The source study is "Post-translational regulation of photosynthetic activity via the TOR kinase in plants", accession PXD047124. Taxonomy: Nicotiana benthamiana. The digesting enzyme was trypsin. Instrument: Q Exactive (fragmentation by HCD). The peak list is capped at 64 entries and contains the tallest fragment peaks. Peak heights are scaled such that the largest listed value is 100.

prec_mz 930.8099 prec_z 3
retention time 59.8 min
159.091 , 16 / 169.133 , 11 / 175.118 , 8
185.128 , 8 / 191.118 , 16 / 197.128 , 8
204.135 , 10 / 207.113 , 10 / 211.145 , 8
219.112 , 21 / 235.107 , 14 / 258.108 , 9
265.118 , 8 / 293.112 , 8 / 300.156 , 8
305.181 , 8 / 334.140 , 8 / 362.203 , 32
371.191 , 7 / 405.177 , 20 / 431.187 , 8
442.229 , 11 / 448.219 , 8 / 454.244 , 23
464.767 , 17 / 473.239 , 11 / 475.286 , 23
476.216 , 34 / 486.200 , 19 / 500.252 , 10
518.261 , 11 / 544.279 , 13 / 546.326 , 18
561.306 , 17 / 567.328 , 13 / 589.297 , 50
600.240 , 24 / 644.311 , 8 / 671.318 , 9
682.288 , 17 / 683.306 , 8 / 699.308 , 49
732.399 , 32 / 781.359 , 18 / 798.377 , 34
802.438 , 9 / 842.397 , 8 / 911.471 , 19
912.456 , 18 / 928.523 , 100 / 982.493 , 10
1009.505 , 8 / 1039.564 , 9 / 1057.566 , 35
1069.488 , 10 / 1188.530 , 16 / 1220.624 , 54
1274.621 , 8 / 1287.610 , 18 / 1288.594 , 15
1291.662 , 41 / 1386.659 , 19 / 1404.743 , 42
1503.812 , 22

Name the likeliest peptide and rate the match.
AFADALPSWDNVVIAYEPVWAIGTGK
Confidence in the match: 0.99

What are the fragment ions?
159.091 → imm W
169.133 → internal PV-CO
185.128 → internal AL
191.118 → a2
197.128 → internal PV
204.135 → y2
207.113 → internal AY-CO
211.145 → internal LP
219.112 → b2
235.107 → internal AY
258.108 → internal ADA
265.118 → internal YE-CO
293.112 → internal YE
300.156 → internal DAL
305.181 → y3
334.140 → internal FAD
362.203 → y4
371.191 → internal ADAL
405.177 → b4
448.219 → a5
454.244 → internal PVWA
464.767 → y9²⁺
475.286 → y5
476.216 → b5
486.200 → internal PSWD
546.326 → y6
567.328 → internal PVWAI
589.297 → b6
600.240 → internal PSWDN
699.308 → internal PSWDNV
732.399 → y7
928.523 → y9
1009.505 → y18²⁺
1039.564 → y10-H2O
1057.566 → y10
1188.530 → b11
1220.624 → y11
1274.621 → y12-NH3
1287.610 → b12
1291.662 → y12
1386.659 → b13
1404.743 → y13
1503.812 → y14